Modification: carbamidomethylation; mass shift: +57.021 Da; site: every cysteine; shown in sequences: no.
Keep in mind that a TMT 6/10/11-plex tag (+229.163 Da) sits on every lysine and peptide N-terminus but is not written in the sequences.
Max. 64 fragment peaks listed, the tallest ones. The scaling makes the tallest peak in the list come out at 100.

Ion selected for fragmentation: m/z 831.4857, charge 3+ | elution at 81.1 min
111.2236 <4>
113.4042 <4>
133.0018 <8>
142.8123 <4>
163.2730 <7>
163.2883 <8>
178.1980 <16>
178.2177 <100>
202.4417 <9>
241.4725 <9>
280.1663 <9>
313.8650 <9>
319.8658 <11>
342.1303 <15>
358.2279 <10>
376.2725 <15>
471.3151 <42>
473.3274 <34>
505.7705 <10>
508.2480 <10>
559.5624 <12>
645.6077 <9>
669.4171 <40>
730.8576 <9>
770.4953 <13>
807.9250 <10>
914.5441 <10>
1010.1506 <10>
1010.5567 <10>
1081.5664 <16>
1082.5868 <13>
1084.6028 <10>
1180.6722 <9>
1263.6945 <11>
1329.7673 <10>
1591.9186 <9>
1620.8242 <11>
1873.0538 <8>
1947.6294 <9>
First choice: QIPTPEDAVTILAGSPLSPK - 0.90
Chemical formula: C107[13C]8H192N24[15N]2O34
Calculated mass: 2491.4303 Da
Backbone bonds with an ion: 8 of 19
Source protein: Nascent polypeptide-associated complex subunit alpha, muscle-specific form (Naca, P70670)
Protein positions: 1160-1179
Observed mass: 2491.435 Da
Order not fixed by the main ion series: P3-T4, P5-A8, V9-A13, G14-S15, P16-S18
Matched peaks: 342.1303 internal PED, 358.2279 b_1, 376.2725 y_1, 471.3151 b_2, 473.3274 y_2, 669.4171 b_4, 770.4953 y_5, 914.5441 y_7, 1081.5664 b_8, 1263.6945 b_10-H2O

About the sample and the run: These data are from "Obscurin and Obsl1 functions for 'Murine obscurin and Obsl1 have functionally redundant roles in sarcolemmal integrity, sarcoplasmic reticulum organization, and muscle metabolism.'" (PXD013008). Derived from Mus musculus. Sample conditions: run type: fraction series; material: tibialis anterior muscle. Protease: trypsin. Data were collected with HCD fragmentation on LTQ Orbitrap Elite.